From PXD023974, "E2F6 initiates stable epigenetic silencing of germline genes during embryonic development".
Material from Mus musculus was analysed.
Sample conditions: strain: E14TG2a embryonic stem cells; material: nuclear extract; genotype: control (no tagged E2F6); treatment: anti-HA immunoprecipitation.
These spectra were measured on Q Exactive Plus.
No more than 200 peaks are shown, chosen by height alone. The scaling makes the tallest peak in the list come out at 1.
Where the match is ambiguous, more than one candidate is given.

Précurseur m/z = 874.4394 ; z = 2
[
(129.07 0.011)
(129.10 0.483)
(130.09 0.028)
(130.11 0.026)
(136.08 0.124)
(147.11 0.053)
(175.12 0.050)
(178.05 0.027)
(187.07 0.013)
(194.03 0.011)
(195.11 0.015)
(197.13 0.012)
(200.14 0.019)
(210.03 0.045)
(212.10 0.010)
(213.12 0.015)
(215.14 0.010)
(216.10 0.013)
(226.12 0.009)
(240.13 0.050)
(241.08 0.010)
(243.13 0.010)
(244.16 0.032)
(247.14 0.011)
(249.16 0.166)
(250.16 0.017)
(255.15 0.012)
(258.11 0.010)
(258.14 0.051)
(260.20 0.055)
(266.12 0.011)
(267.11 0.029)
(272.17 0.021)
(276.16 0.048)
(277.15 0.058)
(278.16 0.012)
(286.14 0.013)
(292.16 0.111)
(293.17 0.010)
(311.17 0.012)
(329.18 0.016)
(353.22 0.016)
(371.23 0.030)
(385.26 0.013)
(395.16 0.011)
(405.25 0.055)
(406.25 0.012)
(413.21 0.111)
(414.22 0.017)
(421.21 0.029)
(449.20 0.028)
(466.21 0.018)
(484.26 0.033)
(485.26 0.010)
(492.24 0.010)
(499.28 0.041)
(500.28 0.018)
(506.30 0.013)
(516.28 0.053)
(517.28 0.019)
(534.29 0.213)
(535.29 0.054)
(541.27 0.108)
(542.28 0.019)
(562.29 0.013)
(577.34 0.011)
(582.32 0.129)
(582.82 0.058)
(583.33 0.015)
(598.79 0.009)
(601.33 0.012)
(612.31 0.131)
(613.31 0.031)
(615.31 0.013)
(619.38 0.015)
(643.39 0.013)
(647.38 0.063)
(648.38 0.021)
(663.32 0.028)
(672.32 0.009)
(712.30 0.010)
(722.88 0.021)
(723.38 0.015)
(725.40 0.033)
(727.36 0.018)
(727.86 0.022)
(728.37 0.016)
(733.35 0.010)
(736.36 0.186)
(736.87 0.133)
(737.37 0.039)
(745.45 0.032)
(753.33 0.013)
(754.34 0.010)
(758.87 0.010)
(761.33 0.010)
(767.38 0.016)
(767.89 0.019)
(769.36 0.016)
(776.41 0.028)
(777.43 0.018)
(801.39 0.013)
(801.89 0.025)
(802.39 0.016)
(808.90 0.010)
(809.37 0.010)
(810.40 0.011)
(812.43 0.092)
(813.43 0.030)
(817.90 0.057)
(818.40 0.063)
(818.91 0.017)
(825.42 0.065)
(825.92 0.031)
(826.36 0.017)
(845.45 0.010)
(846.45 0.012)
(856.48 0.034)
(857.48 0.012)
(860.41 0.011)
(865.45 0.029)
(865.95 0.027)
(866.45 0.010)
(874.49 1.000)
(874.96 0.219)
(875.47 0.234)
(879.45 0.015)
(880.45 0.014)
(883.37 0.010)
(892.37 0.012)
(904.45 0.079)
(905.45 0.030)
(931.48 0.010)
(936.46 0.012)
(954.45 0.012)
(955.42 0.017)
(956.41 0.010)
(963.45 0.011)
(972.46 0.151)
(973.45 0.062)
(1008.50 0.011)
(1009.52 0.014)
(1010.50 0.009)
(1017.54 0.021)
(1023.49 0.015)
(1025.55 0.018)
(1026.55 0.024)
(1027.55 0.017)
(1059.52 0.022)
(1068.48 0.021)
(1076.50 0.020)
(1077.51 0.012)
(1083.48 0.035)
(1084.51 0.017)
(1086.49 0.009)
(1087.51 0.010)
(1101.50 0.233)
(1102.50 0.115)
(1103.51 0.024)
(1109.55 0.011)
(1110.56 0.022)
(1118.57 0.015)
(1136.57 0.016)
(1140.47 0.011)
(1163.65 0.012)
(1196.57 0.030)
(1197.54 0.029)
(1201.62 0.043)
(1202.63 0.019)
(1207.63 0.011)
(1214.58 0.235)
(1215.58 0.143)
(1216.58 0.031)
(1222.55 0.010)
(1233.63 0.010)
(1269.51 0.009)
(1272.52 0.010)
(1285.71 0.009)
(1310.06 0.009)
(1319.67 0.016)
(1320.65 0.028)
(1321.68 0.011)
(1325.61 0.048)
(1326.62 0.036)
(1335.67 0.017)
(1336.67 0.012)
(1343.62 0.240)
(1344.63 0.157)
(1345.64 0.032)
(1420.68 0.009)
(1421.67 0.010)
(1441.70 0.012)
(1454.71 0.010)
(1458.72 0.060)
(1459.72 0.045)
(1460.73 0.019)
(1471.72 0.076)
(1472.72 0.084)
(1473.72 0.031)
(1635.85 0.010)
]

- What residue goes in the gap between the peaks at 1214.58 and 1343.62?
  The distance between the peaks is 129.04, which fits the residue mass of glutamate (E), 129.04.

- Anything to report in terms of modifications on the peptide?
  Yes, carbamidomethylation on C7.

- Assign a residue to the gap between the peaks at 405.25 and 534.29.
  For a gap of 129.04, the match is glutamate (E), with residue mass 129.04.

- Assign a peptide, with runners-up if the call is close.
  IYKEIEC(+57.02)SIAGAHEK
Match probability: 0.99

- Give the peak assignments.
  129.10: y1-H2O, 1343.62: y12, 1214.58: y11, 1101.50: y10, 534.29: b4, 736.36: y13++, 249.16: a2, 1344.63: y12 isotope, 972.46: y9, 1215.58: y11 isotope, 736.87: y13++ isotope, 612.31: y6, 136.08: immonium Y, 1102.50: y10 isotope, 292.16: internal YK, 413.21: y3, 541.27: y5, 812.43: y8, 1472.72: b13, 1471.72: y13, 647.38: b5, 818.40: y14++ isotope, 973.45: y9 isotope, 277.15: b2, 817.90: y14++, 405.25: b3, 535.29: b4 isotope, 516.28: b4-H2O, 147.11: y1, 258.14: y2-H2O, 1325.61: y12-H2O, 276.16: y2, 737.37: y13++ 2nd isotope, 1326.62: y12-H2O isotope, 1083.48: y10-H2O, 725.40: y7, 484.26: y4, 1345.64: y12 2nd isotope, 1216.58: y11 2nd isotope, 613.31: y6 isotope, 1473.72: b13 isotope, 813.43: y8 isotope, 371.23: internal KEI, 1196.57: y11-H2O, 421.21: internal YKE, 267.11: internal HE, 776.41: b6, 130.09: y1-NH3, 130.11: y1-H2O isotope, 1103.51: y10 2nd isotope, 727.86: b13-H2O++, 648.38: b5 isotope, 542.28: y5 isotope, 517.28: b4-H2O isotope, 727.36: y13-H2O++, 777.43: b6 isotope, 250.16: a2 isotope, 818.91: y14++ 2nd isotope, 414.22: y3 isotope, 955.42: y9-NH3, 1335.67: b12, 728.37: b13-H2O++ isotope, 1136.57: b9, 353.22: internal KEI-H2O, 329.18: internal SIAG, 619.38: a5, 1023.49: b8, 506.30: a4, 801.39: b14++, 1336.67: b12 isotope, 954.45: y9-H2O, 278.16: b2 isotope, 936.46: b7, 406.25: b3 isotope, 395.16: internal GAHE, 129.07: internal AG, 266.12: internal GAH, 215.14: internal EI-CO, 956.41: y9-NH3 isotope, 243.13: internal EI, 808.90: y14-H2O++, 1454.71: b13-H2O, 485.26: y4 isotope, 809.37: y14-NH3++, 293.17: internal YK isotope, 672.32: y12++, 598.79: y11-H2O++

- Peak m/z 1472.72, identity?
  The ion observed at m/z 1472.72 is b13. It represents the first 13 residues (IYKEIECSIAGAH), charge 1+.

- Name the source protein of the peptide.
  THO complex subunit 7 homolog (Thoc7, Q7TMY4), residues 84 to 98.

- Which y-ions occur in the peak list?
  y1, y2, y3, y4, y5, y6, y7, y8, y9, y10, y11, y12, y13 and y14.

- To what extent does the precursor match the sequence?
  Referenced to the computed m/z of 874.4378, the error is +1.8 ppm.